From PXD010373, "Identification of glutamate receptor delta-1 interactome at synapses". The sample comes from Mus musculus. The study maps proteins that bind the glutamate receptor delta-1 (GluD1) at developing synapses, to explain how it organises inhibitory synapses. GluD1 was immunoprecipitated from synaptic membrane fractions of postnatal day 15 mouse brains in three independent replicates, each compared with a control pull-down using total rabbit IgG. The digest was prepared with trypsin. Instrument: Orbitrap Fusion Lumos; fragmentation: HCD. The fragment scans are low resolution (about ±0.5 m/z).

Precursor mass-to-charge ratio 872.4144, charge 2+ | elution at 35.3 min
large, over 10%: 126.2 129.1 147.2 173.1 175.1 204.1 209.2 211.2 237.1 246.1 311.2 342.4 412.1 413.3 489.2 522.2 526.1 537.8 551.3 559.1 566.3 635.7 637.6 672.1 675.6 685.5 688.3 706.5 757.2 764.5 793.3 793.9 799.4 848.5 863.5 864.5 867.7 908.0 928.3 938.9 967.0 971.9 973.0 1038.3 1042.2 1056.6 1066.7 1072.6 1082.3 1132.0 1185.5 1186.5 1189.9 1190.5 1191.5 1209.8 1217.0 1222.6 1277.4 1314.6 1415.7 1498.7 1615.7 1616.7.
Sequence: KSLTEEQYQDFEAR
Confidence: 99%
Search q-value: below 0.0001
Protein: Probable phospholipid-transporting ATPase IIA (Atp9a, O70228)
Order taken from the database: S2-L3, Y8-Q9
Fragment ions: y1 = 175.1 | y2 = 246.1 | b3-H2O = 311.2 | b4-H2O = 412.1 | b4-NH3 = 413.3 | y4 = 522.2 | b5 = 559.1 | y5 = 637.6 | b11²⁺ = 685.5 | b6 = 688.3 | p-H2O²⁺ = 863.5 | y7 = 928.3 | y8 = 1056.6 | y9 = 1185.5 | y9 iso1 = 1186.5 | b10 = 1222.6 | y10 = 1314.6 | y11 = 1415.7 | b12 = 1498.7 | y13 = 1615.7 | y13 iso1 = 1616.7